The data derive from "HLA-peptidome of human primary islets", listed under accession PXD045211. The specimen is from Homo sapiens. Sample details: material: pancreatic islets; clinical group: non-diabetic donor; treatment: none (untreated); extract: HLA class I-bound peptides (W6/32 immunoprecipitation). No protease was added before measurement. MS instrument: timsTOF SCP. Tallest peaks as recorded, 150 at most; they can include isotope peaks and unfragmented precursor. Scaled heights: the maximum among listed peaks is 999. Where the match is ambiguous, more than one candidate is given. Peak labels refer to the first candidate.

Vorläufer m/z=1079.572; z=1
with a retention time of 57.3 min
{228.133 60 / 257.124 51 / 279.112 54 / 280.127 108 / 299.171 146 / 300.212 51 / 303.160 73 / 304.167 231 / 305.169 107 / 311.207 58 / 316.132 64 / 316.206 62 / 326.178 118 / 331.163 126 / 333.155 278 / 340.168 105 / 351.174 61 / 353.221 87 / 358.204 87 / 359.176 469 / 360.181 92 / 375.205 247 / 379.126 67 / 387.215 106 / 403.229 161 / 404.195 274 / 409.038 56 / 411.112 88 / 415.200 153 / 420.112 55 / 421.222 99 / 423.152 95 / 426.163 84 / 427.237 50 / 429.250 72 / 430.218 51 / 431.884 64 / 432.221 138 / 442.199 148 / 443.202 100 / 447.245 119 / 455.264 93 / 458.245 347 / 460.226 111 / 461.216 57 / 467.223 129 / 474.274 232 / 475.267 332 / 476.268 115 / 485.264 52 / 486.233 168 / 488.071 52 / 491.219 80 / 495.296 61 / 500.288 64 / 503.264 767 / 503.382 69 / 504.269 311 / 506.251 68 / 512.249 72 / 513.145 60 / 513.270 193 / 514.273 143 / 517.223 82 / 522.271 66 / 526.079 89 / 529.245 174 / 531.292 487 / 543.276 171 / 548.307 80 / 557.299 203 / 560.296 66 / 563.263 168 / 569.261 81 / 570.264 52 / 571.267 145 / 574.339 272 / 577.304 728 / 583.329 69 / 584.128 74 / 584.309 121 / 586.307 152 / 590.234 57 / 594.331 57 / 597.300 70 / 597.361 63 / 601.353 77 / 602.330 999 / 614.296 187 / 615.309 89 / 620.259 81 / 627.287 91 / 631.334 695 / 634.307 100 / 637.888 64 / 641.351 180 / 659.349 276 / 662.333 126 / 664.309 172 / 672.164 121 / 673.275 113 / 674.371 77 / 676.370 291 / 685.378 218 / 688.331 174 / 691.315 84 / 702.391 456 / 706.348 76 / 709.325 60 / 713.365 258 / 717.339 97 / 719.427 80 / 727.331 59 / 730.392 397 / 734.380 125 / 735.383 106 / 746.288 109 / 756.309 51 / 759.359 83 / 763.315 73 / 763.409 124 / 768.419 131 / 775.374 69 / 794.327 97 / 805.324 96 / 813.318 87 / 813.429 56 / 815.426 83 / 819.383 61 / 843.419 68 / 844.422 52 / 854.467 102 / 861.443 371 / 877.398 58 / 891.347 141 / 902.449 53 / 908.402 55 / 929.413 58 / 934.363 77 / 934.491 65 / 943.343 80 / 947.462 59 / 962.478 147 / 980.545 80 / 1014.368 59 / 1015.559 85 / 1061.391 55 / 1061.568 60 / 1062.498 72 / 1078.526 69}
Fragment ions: 602.330 (b6+) | 503.264 (b5+) | 577.304 (y6+) | 359.176 (int VGAM) | 702.391 (a8+) | 730.392 (b8+) | 861.443 (b9+) | 475.267 (a5+) | 504.269 (b5+ isotope) | 676.370 (y7+) | 333.155 (int QGF) | 659.349 (b7+) | 404.195 (b4+) | 574.339 (a6+) | 713.365 (b8-NH3+) | 304.167 (int GFV) | 641.351 (b7-H2O+) | 486.233 (b5-NH3+) | 962.478 (b10+) | 432.221 (int QGFV) | 584.309 (b6-H2O+) | 476.268 (a5+ isotope) | 460.226 (y5-H2O+) | 305.169 (int GFV isotope) | 421.222 (y4+) | 360.181 (int VGAM isotope) | 843.419 (b9-H2O+) | 934.491 (a10+) | 1061.568 (parent-H2O+) | 228.133 (int VGA) | 485.264 (b5-H2O+) | 844.422 (b9-H2O+ isotope) | 257.124 (b3+)
Putative peptide: AQGFVVGAMTV
Probability: 99%
Chemical formula: C48H78N12O14S
Theoretical neutral mass: 1078.5481 Da
Matched intensity: 40%
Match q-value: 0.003
Protein match: HIG1 domain family member 1A, mitochondrial (HIGD1A, Q9Y241)
Measured neutral mass: 1078.565 Da
Order not fixed by the main ion series: A1-G3